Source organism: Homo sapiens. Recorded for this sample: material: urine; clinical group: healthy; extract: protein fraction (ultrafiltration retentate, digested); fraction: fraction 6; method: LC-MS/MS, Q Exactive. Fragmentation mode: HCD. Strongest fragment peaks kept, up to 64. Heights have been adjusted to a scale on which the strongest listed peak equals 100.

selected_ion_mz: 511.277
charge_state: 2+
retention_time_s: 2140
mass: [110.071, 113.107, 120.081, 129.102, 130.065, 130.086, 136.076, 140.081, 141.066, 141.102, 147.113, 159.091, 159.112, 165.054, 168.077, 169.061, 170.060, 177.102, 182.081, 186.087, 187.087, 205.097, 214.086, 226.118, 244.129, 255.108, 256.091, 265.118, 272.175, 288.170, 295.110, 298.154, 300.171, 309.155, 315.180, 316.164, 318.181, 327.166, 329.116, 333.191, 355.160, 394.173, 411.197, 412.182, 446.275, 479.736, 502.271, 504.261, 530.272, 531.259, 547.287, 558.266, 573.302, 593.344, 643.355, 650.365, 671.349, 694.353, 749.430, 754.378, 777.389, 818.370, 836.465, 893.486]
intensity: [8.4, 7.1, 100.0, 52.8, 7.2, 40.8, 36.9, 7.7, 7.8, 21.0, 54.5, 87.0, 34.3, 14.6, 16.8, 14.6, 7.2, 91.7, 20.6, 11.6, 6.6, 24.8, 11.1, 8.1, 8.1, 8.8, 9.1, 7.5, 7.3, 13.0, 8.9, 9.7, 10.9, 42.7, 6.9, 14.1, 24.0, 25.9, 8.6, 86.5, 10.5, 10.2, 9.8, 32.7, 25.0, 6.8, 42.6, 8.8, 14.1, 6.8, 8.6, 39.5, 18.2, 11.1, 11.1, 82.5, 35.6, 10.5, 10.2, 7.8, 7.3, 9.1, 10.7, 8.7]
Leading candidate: QGSVGFLWK
Certainty: 99%
Modified residues: none
Share of listed intensity explained: 71%
Species: Homo sapiens
Observed mass: 1020.539 Da
Peak annotations: immonium F = 120.081, y1-18 = 129.102, y1-17 = 130.086, y1 = 147.113, immonium W = 159.091, b2-18 = 168.077, b2-17 = 169.061, internal-GF-28 = 177.102, b2 = 186.087, internal-GF = 205.097, internal-GSV-18 = 226.118, internal-GSV = 244.129, b3-18 = 255.108, b3-17 = 256.091, internal-LW-28 = 272.175, internal-LW = 300.171, y2-18 = 315.180, y2-17 = 316.164, internal-GFL = 318.181, y2 = 333.191, b4-17 = 355.160, b5-18 = 411.197, b5-17 = 412.182, y3 = 446.275, precursor-18(2+) = 502.271, internal-GFLW = 504.261, b6-18 = 558.266, y4 = 593.344, y5 = 650.365, b7-18 = 671.349, y6 = 749.430, y7 = 836.465, y8 = 893.486